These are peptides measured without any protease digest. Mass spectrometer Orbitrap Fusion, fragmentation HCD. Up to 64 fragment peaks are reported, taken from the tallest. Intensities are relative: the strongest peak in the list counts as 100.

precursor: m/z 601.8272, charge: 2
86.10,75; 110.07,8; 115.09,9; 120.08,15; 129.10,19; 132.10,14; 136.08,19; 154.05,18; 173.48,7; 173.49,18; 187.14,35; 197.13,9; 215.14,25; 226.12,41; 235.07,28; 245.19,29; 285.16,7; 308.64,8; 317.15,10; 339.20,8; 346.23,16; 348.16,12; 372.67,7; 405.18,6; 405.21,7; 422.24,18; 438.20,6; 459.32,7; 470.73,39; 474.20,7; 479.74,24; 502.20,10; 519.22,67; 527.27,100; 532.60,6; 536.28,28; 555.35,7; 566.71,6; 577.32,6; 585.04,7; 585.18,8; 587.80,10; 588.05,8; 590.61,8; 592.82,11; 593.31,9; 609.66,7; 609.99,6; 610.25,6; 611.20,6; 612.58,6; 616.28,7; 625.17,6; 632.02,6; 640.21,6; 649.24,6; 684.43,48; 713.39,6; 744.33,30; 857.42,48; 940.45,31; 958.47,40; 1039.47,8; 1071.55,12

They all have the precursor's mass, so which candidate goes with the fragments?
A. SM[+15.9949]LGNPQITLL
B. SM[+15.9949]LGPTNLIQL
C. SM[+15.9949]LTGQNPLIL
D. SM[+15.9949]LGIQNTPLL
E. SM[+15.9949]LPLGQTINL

A, i.e. SM[+15.9949]LGNPQITLL.

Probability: 99%
Explained peaks: Imm-L/I (86.10); b5 (519.22); y6 (684.43); b8 (857.42); internal PQ (226.12); b9 (958.47); internal IT-CO (187.14); b9-H2O (940.45); b7 (744.33); y2 (245.19); b2 (235.07); internal IT (215.14); y3 (346.23); y1 (132.10); b3 (348.16); b10 (1071.55); precursor-H2O 2+ (592.82); b5-NH3 (502.20); internal IT-H2O (197.13); precursor-NH3 2+ (593.31); internal PQI (339.20); internal LGN (285.16); y4 (459.32); b6 (616.28); b4 (405.18)